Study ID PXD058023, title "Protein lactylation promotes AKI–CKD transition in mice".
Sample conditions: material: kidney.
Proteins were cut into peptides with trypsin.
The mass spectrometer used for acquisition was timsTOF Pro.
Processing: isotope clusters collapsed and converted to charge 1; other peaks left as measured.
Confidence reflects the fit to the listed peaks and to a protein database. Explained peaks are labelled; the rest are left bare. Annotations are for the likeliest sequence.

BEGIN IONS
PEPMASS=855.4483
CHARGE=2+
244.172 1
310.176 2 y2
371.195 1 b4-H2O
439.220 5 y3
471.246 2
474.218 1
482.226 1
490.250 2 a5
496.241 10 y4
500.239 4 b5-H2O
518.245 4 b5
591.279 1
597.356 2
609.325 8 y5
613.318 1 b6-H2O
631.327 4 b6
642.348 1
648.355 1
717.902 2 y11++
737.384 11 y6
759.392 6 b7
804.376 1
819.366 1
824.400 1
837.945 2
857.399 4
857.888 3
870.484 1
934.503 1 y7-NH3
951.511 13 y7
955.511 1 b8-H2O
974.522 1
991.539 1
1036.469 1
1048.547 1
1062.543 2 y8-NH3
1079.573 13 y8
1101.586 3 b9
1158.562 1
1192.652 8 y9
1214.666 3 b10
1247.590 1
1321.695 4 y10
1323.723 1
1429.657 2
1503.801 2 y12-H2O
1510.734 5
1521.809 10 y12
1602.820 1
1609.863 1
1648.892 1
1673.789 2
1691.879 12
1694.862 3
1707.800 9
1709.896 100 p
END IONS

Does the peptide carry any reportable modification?
Yes, specifically hydroxyisobutyrylation on K8.

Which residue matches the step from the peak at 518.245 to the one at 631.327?
Spacing 113.082 -> leucine or isoleucine (L/I), residue mass 113.084.

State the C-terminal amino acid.
That is lysine (K).

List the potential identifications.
{"TSSLELQK(hib)QLGEYK": "90%"}

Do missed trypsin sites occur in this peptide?
Count: 0.

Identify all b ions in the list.
b5, b6, b7, b9 and b10.